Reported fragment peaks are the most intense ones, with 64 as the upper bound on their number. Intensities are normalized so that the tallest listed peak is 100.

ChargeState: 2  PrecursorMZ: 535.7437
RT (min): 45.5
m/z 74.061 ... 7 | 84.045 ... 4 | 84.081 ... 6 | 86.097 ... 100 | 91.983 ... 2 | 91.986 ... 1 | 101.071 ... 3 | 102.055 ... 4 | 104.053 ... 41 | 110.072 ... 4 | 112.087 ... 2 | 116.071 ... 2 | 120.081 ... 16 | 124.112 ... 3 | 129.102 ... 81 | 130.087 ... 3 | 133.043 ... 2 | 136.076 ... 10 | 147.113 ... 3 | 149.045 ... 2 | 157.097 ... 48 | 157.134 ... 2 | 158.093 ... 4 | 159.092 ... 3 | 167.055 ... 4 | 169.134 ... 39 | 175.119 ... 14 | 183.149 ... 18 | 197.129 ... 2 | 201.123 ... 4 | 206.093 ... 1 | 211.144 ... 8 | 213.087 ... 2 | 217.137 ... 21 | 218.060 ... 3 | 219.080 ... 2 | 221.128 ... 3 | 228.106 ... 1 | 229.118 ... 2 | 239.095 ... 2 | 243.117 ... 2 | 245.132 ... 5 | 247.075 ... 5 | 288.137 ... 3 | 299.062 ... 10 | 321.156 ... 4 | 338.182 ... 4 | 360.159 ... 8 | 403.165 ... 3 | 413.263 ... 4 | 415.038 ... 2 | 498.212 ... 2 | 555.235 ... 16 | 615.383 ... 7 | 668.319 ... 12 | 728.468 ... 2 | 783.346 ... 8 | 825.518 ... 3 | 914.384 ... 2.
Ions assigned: 175.119 -> y(1) +R, 338.182 -> y(2) +Y, 498.212 -> y(3) +C[+57.0215], 555.235 -> y(4) +G, 668.319 -> y(5) +L, 783.346 -> y(6) +D, 914.384 -> y(7) +M, 157.097 -> b(1) +[+43.0058]-L, 288.137 -> b(2) +M, 403.165 -> b(3) +D, 158.093 -> y(1)-NH3, 321.156 -> y(2)-NH3, 129.102 -> a(1), 201.123 -> internal-DL-CO, 218.060 -> internal-GC[+57.0215], 219.080 -> internal-MD-CO, 229.118 -> internal-DL, 247.075 -> internal-MD, 360.159 -> internal-MDL, 86.097 -> imm(L/I), 104.053 -> imm(M), 112.087 -> imm(R-NH3), 133.043 -> imm(C(cam)), 136.076 -> imm(Y)
Peptide: [+43.0058]-LMDLGC[+57.0215]YR
Confidence: 90%
Molecular formula: C44H71N13O14S2 | Monoisotopic mass: 1069.4685 Da | Explained intensity: 66% | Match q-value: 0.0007 | Protein match: Small ribosomal subunit protein uS13 (rpsM, A0A191W6G8) | Protein positions: 80-87 | Species: Vibrio anguillarum | Precursor neutral mass: 1069.473 Da

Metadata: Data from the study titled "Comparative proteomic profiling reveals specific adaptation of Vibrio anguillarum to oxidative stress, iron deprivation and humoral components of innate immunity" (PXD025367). Organism: Vibrio anguillarum. The study examines how the fish pathogen Vibrio anguillarum adapts its proteome to conditions mimicking vibriosis: growth phase, oxidative stress, iron limitation and exposure to salmon serum (complement). Cell pellets and secretomes were profiled by label-free proteomics. The proteins had been digested by trypsin. Precursors were fragmented using HCD; instrument: Q Exactive.